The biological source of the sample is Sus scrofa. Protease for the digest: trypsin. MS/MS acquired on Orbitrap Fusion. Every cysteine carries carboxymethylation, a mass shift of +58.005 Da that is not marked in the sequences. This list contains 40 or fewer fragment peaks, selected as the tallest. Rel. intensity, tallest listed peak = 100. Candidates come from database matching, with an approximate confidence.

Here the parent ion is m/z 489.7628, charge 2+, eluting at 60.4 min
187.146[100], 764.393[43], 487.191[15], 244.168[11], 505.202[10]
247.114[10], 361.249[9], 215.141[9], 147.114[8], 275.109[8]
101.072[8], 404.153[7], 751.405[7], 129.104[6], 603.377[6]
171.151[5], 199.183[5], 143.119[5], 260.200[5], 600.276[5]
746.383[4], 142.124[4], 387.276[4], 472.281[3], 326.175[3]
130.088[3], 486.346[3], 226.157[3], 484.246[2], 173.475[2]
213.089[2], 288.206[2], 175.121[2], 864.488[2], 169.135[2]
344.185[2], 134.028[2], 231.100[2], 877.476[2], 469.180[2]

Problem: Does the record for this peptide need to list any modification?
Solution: The answer is no.

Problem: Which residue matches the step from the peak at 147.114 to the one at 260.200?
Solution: Between the peaks lies a gap of 113.086, matching leucine or isoleucine (L/I), for which the residue mass is 113.084.

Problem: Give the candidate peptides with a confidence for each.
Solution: TICIETIK, 0.99

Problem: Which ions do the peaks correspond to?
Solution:
147.11,y1
260.20,y2
361.25,y3
603.38,y5
764.39,y6
877.48,y7
215.14,b2
129.10,y1-H2O
130.09,y1-NH3
472.28,y4-H2O
746.38,y6-H2O
600.28,b5-H2O
187.15,a2
213.09,internal ET-H2O
231.10,internal ET
247.11,internal IC-CO
275.11,internal IC
326.18,internal IET-H2O
344.19,internal IET
404.15,internal CIE
505.20,internal CIET